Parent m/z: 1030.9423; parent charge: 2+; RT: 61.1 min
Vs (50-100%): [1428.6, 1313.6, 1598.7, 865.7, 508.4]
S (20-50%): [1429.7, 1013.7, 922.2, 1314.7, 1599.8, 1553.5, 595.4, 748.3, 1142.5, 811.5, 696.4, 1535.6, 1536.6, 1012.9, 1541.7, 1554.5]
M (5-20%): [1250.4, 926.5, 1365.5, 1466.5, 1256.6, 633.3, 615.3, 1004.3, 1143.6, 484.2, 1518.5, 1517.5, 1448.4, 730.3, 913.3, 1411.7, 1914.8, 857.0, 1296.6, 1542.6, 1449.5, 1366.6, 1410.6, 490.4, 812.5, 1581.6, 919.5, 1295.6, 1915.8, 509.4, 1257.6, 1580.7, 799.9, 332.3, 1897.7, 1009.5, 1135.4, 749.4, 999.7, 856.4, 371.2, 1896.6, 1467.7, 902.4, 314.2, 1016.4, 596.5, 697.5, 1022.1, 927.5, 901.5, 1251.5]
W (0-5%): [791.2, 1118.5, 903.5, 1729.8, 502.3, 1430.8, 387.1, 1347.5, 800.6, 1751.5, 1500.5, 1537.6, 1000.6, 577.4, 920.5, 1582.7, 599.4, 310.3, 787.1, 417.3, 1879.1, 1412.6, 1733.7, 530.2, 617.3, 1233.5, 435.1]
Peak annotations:
1428.6: y13
1313.6: y12
1598.7: y15
865.7: y16^2+
508.4: y4
1429.7: y13 13C
922.2: y17^2+
1314.7: y12 13C
1599.8: y15 13C
1553.5: b15
595.4: y5
748.3: b7
1142.5: y10
811.5: y7
696.4: y6
1535.6: b15-H2O
1541.7: y14
1554.5: b15 13C
1250.4: b12
926.5: y8
1365.5: b13
1466.5: b14
1256.6: y11
633.3: b6
615.3: b6-H2O
1143.6: y10 13C
1448.4: b14-H2O
730.3: b7-H2O
1411.7: y13-NH3
1914.8: b18
1296.6: y12-NH3
1542.6: y14 13C
1449.5: b14-H2O 13C
1366.6: b13 13C
1410.6: y13-H2O
490.4: y4-H2O
812.5: y7 13C
1581.6: y15-NH3
919.5: b9
1295.6: y12-H2O
1915.8: b18 13C
509.4: y4 13C
1257.6: y11 13C
1580.7: y15-H2O
799.9: y15^2+
332.3: b3
1009.5: y9-H2O
1135.4: b11
749.4: b7 13C
1896.6: b18-H2O
1467.7: b14 13C
902.4: b9-NH3
314.2: b3-H2O
1016.4: b10-H2O
596.5: y5 13C
697.5: y6 13C
1022.1: precursor-H2O^2+
927.5: y8 13C
901.5: b9-H2O
1251.5: b12 13C
1118.5: b11-NH3
1729.8: y16
502.3: b5-H2O
1347.5: b13-H2O
1751.5: b17
577.4: y5-H2O
920.5: b9 13C
1582.7: y15-NH3 13C
310.3: y2
1412.6: y13-NH3 13C
1733.7: b17-H2O
1233.5: b12-NH3
435.1: a4
Interpretation: MSLMGLDGNDTDDTSPTYK [high]
Mods: none | Calculated monoisotopic mass: 2059.8714 Da | Precursor error: -0.7 ppm | Cleavages seen: 15 of 18 | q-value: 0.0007 | Protein: Molecular chaperone DnaK (yocK, A0A0P0F0A3) | Residues: 35-53 | Observed mass: 2059.870 Da | Order not shown by the fragments: M1-S2, D10-T11, P16-T17

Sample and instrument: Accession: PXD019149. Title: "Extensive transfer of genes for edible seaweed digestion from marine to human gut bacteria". The sample was taken from Bacteroides thetaiotaomicron. Digestion was done with trypsin. Instrument = LTQ Orbitrap Classic; fragmentation = CID. Low-resolution MS/MS; allow 0.5 m/z on fragment masses.